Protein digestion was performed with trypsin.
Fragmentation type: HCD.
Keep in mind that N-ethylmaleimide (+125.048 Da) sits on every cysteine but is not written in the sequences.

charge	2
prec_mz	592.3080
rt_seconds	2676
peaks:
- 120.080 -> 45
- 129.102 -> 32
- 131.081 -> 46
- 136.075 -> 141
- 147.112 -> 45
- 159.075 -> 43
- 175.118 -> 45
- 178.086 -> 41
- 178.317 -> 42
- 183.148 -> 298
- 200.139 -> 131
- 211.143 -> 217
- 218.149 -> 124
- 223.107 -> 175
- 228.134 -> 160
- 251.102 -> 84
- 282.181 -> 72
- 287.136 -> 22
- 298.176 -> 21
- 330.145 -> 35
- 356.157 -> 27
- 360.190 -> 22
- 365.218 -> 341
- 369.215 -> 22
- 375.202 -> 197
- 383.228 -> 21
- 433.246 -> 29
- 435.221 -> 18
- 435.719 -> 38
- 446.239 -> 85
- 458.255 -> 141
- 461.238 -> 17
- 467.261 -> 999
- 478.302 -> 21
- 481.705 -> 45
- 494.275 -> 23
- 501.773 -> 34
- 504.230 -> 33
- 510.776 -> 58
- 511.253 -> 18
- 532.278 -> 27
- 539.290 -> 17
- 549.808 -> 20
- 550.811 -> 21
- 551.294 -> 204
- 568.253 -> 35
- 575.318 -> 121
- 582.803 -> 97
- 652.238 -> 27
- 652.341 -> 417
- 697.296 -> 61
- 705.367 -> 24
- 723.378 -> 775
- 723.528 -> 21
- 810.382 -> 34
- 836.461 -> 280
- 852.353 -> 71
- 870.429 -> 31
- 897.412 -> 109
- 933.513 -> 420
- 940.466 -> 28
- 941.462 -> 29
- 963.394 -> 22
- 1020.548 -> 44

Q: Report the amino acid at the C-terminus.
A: Arginine, R.

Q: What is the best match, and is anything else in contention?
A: YSPLATGGYVR
Match confidence: confident

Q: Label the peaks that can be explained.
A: internal-TG-CO 131.081 | Imm-Y 136.075 | internal-TG 159.075 | y(1) 175.118 | internal-PL-CO 183.148 | internal-PL 211.143 | a(2) 223.107 | b(2) 251.102 | internal-PLA 282.181 | internal-ATGG 287.136 | internal-SPL 298.176 | b(3)-H2O 330.145 | internal-SPLA 369.215 | internal-PLAT 383.228 | a(4) 433.246 | y(9)-H2O++ 458.255 | b(4) 461.238 | y(9)++ 467.261 | y(4) 494.275 | y(10)-H2O++ 501.773 | y(10)++ 510.776 | b(5) 532.278 | y(5) 551.294 | y(6) 652.341 | y(7)-H2O 705.367 | y(7) 723.378 | y(8) 836.461 | y(9) 933.513 | y(10) 1020.548

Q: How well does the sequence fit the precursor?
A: The computed m/z is 592.3089; the error is therefore -1.6 ppm.

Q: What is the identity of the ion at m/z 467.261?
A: m/z 467.261 corresponds to y(9)++, i.e. the last 9 residues (PLATGGYVR), charge 2+.

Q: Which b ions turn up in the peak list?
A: b2, b4 and b5.